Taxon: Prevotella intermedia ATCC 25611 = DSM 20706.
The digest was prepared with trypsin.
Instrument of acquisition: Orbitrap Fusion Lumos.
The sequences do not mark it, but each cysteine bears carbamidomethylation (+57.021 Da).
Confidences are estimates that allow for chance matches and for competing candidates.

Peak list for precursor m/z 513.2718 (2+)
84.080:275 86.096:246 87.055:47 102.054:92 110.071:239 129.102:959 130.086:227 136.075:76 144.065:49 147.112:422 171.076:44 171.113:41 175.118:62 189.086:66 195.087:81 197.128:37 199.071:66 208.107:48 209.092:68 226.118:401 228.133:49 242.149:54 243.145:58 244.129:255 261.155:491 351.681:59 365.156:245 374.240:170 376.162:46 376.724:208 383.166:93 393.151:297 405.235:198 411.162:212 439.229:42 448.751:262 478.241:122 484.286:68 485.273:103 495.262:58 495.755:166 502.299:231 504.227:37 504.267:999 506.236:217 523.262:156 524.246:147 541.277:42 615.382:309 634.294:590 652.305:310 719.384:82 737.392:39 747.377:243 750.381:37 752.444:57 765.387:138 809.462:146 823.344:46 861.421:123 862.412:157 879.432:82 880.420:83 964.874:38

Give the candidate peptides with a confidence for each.
ESGHLQINK [high, 99%]

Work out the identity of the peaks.
147.112 [y1]; 261.155 [y2]; 374.240 [y3]; 502.299 [y4]; 615.382 [y5]; 752.444 [y6]; 376.724 [y6(2+)]; 809.462 [y7]; 405.235 [y7(2+)]; 448.751 [y8(2+)]; 411.162 [b4]; 524.246 [b5]; 652.305 [b6]; 765.387 [b7]; 879.432 [b8]; 129.102 [y1-H2O]; 130.086 [y1-NH3]; 243.145 [y2-H2O]; 244.129 [y2-NH3]; 484.286 [y4-H2O]; 485.273 [y4-NH3]; 199.071 [b2-H2O]; 393.151 [b4-H2O]; 506.236 [b5-H2O]; 634.294 [b6-H2O]; 747.377 [b7-H2O]; 861.421 [b8-H2O]; 862.412 [b8-NH3]; 102.054 [a1]; 189.086 [a2]; 383.166 [a4]; 737.392 [a7]; 504.267 [parent-H2O(2+)]; 195.087 [internal GH]; 228.133 [internal IN]; 242.149 [internal LQ]; 84.080 [imm K-NH3]; 86.096 [imm L/I]; 87.055 [imm N]; 110.071 [imm H]

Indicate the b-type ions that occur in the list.
b4, b5, b6, b7 and b8.

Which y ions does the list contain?
y1, y2, y3, y4, y5, y6, y7 and y8.

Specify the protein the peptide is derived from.
DUF4924 domain-containing protein (CUB97_00995, A0A2M8M6Z1), residues 72 to 80 (other genes whose proteins hold it: 7).

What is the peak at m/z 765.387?
Peak at m/z 765.387, assigned b7: the first 7 residues (ESGHLQI), charge 1+.